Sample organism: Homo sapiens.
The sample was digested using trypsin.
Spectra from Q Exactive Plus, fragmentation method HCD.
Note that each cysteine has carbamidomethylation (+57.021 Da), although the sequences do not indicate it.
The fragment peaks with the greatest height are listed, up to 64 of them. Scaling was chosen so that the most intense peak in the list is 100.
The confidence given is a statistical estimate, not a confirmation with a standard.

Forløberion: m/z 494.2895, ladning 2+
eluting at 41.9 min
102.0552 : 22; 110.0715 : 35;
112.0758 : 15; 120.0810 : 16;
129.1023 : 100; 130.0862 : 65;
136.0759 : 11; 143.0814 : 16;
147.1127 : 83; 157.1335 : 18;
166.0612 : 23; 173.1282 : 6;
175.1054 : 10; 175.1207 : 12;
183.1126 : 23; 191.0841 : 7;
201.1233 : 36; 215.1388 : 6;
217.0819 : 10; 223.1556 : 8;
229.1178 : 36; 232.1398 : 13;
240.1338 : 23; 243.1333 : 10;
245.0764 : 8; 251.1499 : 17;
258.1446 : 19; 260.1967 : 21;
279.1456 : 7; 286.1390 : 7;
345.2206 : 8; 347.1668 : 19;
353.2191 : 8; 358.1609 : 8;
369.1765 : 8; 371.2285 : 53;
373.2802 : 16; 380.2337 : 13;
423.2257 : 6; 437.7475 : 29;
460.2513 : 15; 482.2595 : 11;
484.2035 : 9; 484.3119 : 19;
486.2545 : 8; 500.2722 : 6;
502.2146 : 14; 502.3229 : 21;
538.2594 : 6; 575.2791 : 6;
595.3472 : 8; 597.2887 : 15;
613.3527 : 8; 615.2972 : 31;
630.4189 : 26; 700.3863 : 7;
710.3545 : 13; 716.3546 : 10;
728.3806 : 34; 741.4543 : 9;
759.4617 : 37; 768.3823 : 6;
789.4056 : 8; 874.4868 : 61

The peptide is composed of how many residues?
Residue count: 8.

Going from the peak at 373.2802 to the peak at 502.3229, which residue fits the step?
Measured gap 129.0427 versus residue mass 129.0426: a match to glutamate (E).

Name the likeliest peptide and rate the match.
- LDEKELLK [99%]

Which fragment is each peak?
Imm-E at 102.0552; y1-H2O at 129.1023; y1-NH3 at 130.0862; y1 at 147.1127; a2 at 201.1233; int. EL-CO at 215.1388; int. DE-CO at 217.0819; b2 at 229.1178; int. EK-H2O at 240.1338; int. EL at 243.1333; int. DE at 245.0764; int. EK at 258.1446; y2 at 260.1967; b3 at 358.1609; y6-H2O 2+ at 371.2285; y3 at 373.2802; y6 2+ at 380.2337; y7 2+ at 437.7475; y4-H2O at 484.3119; b4 at 486.2545; int. EKEL at 500.2722; int. DEKE at 502.2146; y4 at 502.3229; b5-H2O at 597.2887; b5 at 615.2972; y5 at 630.4189; a6 at 700.3863; b6 at 728.3806; y6-H2O at 741.4543; y6 at 759.4617; y7 at 874.4868

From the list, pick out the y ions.
y1, y2, y3, y4, y5, y6 and y7.

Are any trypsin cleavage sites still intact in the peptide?
1, C-terminal to K4.

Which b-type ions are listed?
b2, b3, b4, b5 and b6.

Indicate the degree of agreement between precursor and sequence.
Theory gives m/z 494.2897; the error is then -0.4 ppm.